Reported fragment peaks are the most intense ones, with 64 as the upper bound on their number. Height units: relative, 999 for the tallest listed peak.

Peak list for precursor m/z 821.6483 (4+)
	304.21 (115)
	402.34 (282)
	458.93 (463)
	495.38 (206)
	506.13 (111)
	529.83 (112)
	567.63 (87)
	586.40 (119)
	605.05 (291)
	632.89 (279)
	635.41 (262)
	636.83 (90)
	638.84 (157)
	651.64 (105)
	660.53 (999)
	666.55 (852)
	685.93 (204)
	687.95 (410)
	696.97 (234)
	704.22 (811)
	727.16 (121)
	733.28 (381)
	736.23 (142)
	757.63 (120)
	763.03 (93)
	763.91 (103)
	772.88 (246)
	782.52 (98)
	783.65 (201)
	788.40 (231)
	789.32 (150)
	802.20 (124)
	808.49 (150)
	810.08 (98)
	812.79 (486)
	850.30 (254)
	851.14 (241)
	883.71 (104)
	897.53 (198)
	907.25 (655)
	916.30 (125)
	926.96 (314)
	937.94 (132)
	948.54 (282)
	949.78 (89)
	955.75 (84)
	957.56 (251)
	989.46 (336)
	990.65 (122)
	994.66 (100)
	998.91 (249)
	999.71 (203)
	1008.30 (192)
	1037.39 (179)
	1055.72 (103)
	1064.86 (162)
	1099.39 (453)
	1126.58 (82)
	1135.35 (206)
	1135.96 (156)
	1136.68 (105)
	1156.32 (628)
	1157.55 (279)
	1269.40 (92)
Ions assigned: 304.21 -> y2+, 506.13 -> y4+, 635.41 -> y5+, 989.46 -> y8+, 495.38 -> y8++, 1156.32 -> y9+, 1269.40 -> y10+, 685.93 -> y11++, 666.55 -> b4+, 458.93 -> b6++, 696.97 -> b10++, 567.63 -> b13+++, 907.25 -> b14++, 957.56 -> b15++, 1008.30 -> b16++, 1064.86 -> b17++, 926.96 -> b22+++, 1055.72 -> b17-H2O++, 1099.39 -> b18-H3PO4++, 733.28 -> b18-H3PO4+++, 402.34 -> b5++ or y3-NH3+, 1135.96 -> y19++ or y20-H3PO4++, 990.65 -> y8+ M+1
Putative peptide: [+229.1629]-AHLDHIPDYTPPLLTTIS[+79.9663]PEQESDER
Confidence in the match: confident
Elemental formula: C138[13C]4H221N35[15N]O51P
Calculated monoisotopic mass: 3282.5649 Da
Precursor error: -0.2 ppm
Matched intensity: 44%
Backbone bonds with an ion: 12 of 25
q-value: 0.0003
Protein match: CLK4-associating serine/arginine rich protein (CLASRP, Q8N2M8)
Protein positions: 84-109

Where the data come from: Origin (species): Homo sapiens. Recorded for this sample: strain: HEK293T; material: cells; extract: phosphopeptide enrichment (Fe-NTA); fraction: 5. enzyme=trypsin. Fragment spectra were generated by CID and measured on Orbitrap Fusion Lumos. Fragment masses are of low resolution, good to about 0.5 m/z.